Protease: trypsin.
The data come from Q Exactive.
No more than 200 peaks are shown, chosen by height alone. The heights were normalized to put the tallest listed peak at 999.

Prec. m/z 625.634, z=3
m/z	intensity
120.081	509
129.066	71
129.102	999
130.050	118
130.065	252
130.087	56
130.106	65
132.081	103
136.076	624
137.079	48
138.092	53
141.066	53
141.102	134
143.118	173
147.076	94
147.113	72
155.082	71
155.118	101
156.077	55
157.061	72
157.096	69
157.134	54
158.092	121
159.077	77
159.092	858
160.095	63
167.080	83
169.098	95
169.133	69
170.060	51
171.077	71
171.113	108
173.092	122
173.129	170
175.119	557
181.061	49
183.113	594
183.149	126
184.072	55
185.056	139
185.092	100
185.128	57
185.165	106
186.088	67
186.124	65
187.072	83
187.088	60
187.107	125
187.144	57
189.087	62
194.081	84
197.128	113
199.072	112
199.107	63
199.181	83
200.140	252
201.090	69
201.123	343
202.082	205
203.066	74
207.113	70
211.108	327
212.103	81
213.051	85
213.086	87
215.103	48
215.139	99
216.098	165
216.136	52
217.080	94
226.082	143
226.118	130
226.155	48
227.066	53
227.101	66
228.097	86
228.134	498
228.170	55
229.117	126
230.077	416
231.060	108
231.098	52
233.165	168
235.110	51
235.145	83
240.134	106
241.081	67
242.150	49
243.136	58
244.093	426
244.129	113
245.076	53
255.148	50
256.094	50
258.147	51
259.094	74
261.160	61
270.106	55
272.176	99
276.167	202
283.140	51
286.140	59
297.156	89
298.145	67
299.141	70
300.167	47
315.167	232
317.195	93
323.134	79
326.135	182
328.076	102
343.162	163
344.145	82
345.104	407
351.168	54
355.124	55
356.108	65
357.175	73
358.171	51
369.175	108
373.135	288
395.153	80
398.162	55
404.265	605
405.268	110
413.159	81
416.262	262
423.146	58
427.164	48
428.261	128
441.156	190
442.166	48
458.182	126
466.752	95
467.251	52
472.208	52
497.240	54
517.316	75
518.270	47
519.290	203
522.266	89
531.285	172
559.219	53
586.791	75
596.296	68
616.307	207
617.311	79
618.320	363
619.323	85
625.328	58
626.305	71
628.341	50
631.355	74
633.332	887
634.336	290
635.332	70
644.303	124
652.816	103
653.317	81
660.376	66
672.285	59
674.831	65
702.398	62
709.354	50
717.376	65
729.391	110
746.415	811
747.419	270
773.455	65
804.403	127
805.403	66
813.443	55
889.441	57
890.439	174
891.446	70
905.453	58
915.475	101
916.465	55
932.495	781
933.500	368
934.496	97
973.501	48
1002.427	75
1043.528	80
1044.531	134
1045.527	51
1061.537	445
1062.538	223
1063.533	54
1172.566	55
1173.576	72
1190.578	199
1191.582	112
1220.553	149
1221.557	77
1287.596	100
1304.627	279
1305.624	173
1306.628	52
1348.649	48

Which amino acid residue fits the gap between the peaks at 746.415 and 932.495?
Subtraction gives 186.080, which matches the residue mass of tryptophan (W) (186.079).

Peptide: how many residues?
15 amino acid residues.

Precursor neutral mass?
Neutral mass = 3 × (m/z − 1.00728) = 1873.880 Da.

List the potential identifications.
LNDDINEEWINDKTR
Probability correct: 0.99
Could also be: none found

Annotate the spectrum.
y1-NH3	158.092
imm. W	159.092
imm. W iso1	160.095
y1	175.119
a2	200.140
DI-CO internal	201.123
ND-CO internal	202.082
DD-CO internal	203.066
b2-NH3	211.108
NE-CO internal	216.098
DK-CO internal	216.136
NE-H2O internal	226.082
b2	228.134
DI internal	229.117
ND internal	230.077
DD internal	231.060
EE-CO internal	231.098
EE-H2O internal	241.081
NE internal	244.093
DK internal	244.129
EE internal	259.094
y2	276.167
a3	315.167
b3-NH3	326.135
b3	343.162
DDI internal	344.145
NDD internal	345.104
NEE-H2O internal	355.124
INE internal	357.175
NDK internal	358.171
NEE internal	373.135
y3	404.265
y3 iso1	405.268
y7++	466.752
y7++ iso1	467.251
DINE internal	472.208
y4	519.290
y8-H2O++	522.266
NEEW internal	559.219
y9-H2O++	586.791
y5-NH3	616.307
y5-NH3 iso1	617.311
y5	633.332
y5 iso1	634.336
y10-NH3++	644.303
y10++	652.816
y10++ iso1	653.317
y11++	709.354
y6-NH3	729.391
y6	746.415
y6 iso1	747.419
y7-NH3	915.475
y7	932.495
y7 iso1	933.500
y7 iso2	934.496
y8-H2O	1043.528
y8	1061.537
y8 iso1	1062.538
y8 iso2	1063.533
y9-H2O	1172.566
y9-H2O iso1	1173.576
y9	1190.578
y9 iso1	1191.582
y10-NH3	1287.596
y10	1304.627
y10 iso1	1305.624
y10 iso2	1306.628

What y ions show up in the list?
y1, y2, y3, y4, y5, y6, y7, y8, y9, y10 and y11.

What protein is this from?
NADH-ubiquinone oxidoreductase subunit (AA0117_g4798, A0A4Q4NLU7, Alternaria alternata), residues 282 to 296; number of other genes with the same peptide: 1.

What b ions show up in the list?
b2 and b3.